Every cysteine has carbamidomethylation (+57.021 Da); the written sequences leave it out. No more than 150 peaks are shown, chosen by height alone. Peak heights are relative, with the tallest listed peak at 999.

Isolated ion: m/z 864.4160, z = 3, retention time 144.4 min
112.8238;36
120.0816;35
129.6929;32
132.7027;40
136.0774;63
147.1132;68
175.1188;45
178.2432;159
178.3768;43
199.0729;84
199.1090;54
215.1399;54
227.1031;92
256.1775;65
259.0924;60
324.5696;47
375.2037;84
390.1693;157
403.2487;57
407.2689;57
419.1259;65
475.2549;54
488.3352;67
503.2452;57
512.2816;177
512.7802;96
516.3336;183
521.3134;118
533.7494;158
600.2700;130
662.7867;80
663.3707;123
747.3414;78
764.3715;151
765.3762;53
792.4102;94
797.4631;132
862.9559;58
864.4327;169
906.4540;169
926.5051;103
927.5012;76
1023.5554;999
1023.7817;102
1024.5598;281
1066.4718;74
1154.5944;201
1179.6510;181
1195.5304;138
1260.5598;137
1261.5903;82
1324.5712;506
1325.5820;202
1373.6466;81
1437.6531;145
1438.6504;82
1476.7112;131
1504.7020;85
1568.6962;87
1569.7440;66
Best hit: RVFIM[Oxidation]ENCEELMPEYLNFIK
Probability correct: 99%
PTMs: oxidation on M5 | Formula: C116H179N27O34S3 | Precursor mass error: -0.3 ppm | Cleavages seen: 16 of 19 | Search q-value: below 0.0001 | Source protein: Heat shock protein 90 (hsp-90, Q18688) | Taxon: Caenorhabditis elegans
Marked peaks:
| m/z | ion |
|---|---|
| 120.0816 | immonium F |
| 136.0774 | immonium Y |
| 147.1132 | y1 |
| 199.1090 | int. PE-CO |
| 227.1031 | int. PE |
| 256.1775 | b2 |
| 259.0924 | int. EE |
| 375.2037 | int. LNF |
| 390.1693 | int. IM[Oxidation]E |
| 403.2487 | b3 |
| 407.2689 | y3 |
| 419.1259 | int. CEE |
| 488.3352 | a4 |
| 512.2816 | y8²⁺ |
| 512.7802 | y8²⁺ 13C |
| 516.3336 | b4 |
| 521.3134 | y4 |
| 533.7494 | b8²⁺ |
| 662.7867 | b10²⁺ |
| 663.3707 | b5 |
| 792.4102 | b6 |
| 797.4631 | y6 |
| 906.4540 | b7 |
| 926.5051 | y7 |
| 927.5012 | y7 13C |
| 1023.5554 | y8 |
| 1024.5598 | y8 13C |
| 1066.4718 | b8 |
| 1154.5944 | y9 |
| 1195.5304 | b9 |
| 1324.5712 | b10 |
| 1325.5820 | b10 13C |
| 1437.6531 | b11 |
| 1438.6504 | b11 13C |
| 1504.7020 | b12-CH4SO |
| 1568.6962 | b12 |

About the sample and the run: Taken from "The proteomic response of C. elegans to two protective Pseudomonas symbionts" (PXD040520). The sample analysed here came from Caenorhabditis elegans. The proteins were cleaved with trypsin. MS instrument: Orbitrap Fusion Lumos | fragmentation: HCD.